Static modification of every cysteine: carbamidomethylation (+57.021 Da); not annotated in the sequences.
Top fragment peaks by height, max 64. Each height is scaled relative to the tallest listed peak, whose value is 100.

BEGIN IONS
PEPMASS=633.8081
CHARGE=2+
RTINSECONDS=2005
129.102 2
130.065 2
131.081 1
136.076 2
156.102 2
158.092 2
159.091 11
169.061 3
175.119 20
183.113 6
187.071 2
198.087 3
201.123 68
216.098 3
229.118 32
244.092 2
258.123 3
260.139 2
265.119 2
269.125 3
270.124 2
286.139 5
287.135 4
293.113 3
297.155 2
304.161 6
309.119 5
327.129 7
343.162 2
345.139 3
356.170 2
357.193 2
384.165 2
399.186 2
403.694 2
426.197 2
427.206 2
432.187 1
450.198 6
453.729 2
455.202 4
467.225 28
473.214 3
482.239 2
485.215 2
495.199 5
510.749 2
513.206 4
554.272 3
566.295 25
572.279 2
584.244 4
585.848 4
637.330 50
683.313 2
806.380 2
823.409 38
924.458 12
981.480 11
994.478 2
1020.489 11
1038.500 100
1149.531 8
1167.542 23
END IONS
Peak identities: 175.119: y1; 304.161: y2; 467.225: y3; 566.295: y4; 637.330: y5; 823.409: y6; 924.458: y7; 981.480: y8; 1038.500: y9; 1167.542: y10; 229.118: b2; 286.139: b3; 343.162: b4; 158.092: y1-NH3; 287.135: y2-NH3; 450.198: y3-NH3; 806.380: y6-NH3; 403.694: y6-NH3^2+; 453.729: y7-H2O^2+; 482.239: y8-H2O^2+; 1020.489: y9-H2O; 510.749: y9-H2O^2+; 1149.531: y10-H2O; 426.197: b5-H2O; 683.313: b7-H2O; 201.123: a2; 169.061: internal-EG-H2O; 187.071: internal-EG; 198.087: internal-GGT-H2O; 216.098: internal-GGT; 244.092: internal-EGG; 258.123: internal-WA; 265.119: internal-YE-CO; 293.113: internal-YE; 345.139: internal-EGGT; 357.193: internal-WAV; 136.076: immonium Y; 159.091: immonium W
Top candidate: VEGGTWAVYER (0.99)
Mods: none
Molecular formula: C57H83N15O18
Monoisotopic mass: 1265.6041 Da
Mass error: -1.9 ppm
Intensity explained: 87%
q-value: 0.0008
Taxon: Homo sapiens

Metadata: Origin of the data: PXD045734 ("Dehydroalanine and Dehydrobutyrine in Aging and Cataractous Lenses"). The origin of the sample is Homo sapiens. Sample details: material: lens fiber cells; extract: urea-insoluble fraction. Peptides were produced with trypsin as the protease. Fragmentation was carried out by HCD, with Q Exactive as the instrument.